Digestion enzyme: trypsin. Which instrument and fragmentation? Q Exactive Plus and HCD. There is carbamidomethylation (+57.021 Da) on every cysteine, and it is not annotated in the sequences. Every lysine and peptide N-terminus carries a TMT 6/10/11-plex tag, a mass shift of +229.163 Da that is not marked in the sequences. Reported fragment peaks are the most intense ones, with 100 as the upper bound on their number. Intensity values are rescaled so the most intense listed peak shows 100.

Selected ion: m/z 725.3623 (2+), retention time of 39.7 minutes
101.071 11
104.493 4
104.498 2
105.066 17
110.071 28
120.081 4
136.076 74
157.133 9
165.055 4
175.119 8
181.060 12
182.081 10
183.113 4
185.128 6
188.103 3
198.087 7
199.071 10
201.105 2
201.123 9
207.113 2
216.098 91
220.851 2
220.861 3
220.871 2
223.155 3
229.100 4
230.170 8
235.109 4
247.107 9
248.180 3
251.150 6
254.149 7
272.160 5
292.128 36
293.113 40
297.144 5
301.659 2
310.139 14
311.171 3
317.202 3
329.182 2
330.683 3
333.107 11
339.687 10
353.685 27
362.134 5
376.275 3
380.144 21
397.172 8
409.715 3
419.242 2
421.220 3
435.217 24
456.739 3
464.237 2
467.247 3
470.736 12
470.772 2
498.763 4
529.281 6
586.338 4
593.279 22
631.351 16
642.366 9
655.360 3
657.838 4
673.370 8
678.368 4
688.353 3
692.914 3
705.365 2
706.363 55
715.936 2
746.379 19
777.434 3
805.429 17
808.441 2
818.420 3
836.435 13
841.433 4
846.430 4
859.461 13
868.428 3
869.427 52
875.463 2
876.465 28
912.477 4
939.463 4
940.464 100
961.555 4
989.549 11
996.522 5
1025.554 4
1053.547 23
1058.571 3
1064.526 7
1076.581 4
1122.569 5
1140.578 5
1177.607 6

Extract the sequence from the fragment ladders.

The precursor ion at m/z 725.3623 carries charge 2+, so its neutral mass is 1448.710 Da.

Starting from water plus a proton (19.018), the y series reads from the C-terminus:
y1 182.081: +163.063 = Y
y2 310.139: +128.058 = Q
y3 397.172: +87.033 = S
Spacing between the final y ion and MH+: 1052.55 = residues left unassigned

b series | from N-terminus | start H+ (1.007):
b1 317.202: +316.195 = S with the terminal +229.16
b2 464.237: +147.035 = M(+15.99)
b3 593.279: +129.042 = E
b4 706.363: +113.084 = L/I
b5 869.427: +163.064 = Y
b6 940.464: +71.037 = A
b7 1053.547: +113.083 = L/I
b8 1140.578: +87.031 = S
Delta (MH+ - H2O - last b): 291.13 = tentatively Q + Y, order unknown

Result: SM[Oxidation]ELYAISQY, 1448.706 Da (calculated). The steps do not tell L from I, so the letters chosen there are not shown by the ladders.

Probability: 0.99
Peak assignments: 101.071 [imm(Q)], 136.076 [imm(Y)], 182.081 [y1], 230.170 [tag ion], 254.149 [internal-AIS-18], 272.160 [internal-AIS], 292.128 [y2-18], 293.113 [y2-17], 310.139 [y2], 311.171 [internal-ISQ-18], 317.202 [b1], 329.182 [internal-ISQ], 380.144 [y3-17], 397.172 [y3], 464.237 [b2], 529.281 [b3-64], 593.279 [b3], 642.366 [b4-64], 678.368 [a4], 688.353 [b4-18], 706.363 [b4], 805.429 [b5-64], 841.433 [a5], 869.427 [b5], 876.465 [b6-64], 940.464 [b6], 989.549 [b7-64], 1025.554 [a7], 1053.547 [b7], 1076.581 [b8-64], 1122.569 [b8-18], 1140.578 [b8]